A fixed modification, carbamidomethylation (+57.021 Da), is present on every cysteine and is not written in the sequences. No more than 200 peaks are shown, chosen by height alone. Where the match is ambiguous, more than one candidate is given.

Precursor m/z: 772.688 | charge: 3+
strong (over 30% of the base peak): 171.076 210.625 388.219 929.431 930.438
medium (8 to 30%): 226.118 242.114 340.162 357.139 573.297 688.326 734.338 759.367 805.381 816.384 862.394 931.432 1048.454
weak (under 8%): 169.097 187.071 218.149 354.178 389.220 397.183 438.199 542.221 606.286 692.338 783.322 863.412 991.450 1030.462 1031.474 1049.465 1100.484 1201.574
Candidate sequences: none found

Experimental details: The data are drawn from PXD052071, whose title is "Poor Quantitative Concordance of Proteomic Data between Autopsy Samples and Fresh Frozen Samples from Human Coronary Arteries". The sample originates from Homo sapiens. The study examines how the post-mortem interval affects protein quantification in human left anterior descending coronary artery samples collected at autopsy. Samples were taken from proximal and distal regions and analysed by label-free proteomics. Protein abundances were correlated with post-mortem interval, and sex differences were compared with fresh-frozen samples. Experimental condition: material: left anterior descending coronary artery, proximal segment. The enzyme used for digestion was trypsin. The mass spectrometer used was Q Exactive HF, with HCD as the fragmentation method.